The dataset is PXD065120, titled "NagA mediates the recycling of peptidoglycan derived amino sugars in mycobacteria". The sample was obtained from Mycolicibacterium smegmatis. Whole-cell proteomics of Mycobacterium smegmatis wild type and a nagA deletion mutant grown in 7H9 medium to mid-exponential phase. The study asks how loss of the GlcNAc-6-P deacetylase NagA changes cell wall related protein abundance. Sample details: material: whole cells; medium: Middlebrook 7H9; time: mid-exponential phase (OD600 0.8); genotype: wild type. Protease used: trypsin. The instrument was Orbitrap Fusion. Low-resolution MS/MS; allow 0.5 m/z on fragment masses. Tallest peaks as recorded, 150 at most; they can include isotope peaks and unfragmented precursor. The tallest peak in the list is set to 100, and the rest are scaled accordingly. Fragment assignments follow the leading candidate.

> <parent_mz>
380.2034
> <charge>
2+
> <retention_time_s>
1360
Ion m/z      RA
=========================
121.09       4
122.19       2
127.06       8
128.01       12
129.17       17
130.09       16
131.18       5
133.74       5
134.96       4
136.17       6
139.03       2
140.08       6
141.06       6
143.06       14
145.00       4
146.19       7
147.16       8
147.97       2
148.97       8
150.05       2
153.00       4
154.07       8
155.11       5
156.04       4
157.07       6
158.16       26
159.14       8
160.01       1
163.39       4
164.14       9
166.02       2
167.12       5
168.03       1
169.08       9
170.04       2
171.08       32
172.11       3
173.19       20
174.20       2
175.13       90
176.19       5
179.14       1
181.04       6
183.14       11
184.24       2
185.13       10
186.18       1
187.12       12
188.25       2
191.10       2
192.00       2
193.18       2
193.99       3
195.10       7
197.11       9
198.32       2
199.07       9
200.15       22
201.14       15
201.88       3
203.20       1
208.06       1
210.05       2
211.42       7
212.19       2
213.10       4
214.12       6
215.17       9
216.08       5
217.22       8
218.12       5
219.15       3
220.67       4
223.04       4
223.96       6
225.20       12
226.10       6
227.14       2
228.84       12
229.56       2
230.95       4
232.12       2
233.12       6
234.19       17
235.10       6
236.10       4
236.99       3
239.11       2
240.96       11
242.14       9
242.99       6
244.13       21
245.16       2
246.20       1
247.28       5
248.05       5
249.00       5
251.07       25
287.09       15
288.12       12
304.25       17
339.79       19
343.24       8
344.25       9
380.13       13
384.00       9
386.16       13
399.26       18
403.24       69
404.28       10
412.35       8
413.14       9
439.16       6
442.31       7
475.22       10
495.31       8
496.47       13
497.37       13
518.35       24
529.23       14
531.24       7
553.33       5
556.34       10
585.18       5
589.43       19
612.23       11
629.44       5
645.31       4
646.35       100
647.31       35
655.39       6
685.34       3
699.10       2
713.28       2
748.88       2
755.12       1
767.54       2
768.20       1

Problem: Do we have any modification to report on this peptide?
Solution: No reportable modification.

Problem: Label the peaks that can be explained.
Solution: a2 (143.06), y1-NH3 (158.16), b2 (171.08), y1 (175.13), a3 (214.12), y2 (304.25), y3 (403.24), y3 isotope (404.28), y4 (518.35), y5 (589.43), y6 (646.35), y6 isotope (647.31)

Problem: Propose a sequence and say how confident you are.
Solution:
- LGADVER - 99%

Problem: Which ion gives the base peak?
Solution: m/z 646.35, ion y6, the last 6 residues (GADVER), charge 1+.

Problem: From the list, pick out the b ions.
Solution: b2.

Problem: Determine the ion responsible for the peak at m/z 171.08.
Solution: Assignment for m/z 171.08: b2, i.e. the first 2 residues (LG), charge 1+.